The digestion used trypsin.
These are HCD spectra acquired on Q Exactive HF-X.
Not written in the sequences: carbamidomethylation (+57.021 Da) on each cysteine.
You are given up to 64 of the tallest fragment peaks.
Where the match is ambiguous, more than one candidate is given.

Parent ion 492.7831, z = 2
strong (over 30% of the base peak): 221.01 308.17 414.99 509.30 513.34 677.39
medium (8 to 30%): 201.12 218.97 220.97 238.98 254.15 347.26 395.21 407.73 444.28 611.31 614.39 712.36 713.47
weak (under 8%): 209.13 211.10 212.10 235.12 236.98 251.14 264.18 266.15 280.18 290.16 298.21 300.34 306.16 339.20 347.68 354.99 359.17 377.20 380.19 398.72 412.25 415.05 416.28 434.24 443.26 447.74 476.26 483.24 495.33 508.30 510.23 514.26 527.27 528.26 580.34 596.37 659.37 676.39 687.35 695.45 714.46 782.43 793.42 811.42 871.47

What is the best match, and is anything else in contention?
{"IGHPAPNFK(+4)": "99%"}

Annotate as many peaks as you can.
298.21 y2 | 412.25 y3 | 509.30 y4 | 580.34 y5 | 677.39 y6 | 339.20 y6++ | 407.73 y7++ | 871.47 y8 | 308.17 b3 | 476.26 b5 | 687.35 b7 | 290.16 b3-H2O | 280.18 a3 | 266.15 internal PAP | 359.17 internal PNF | 380.19 internal PAPN | 527.27 internal PAPNF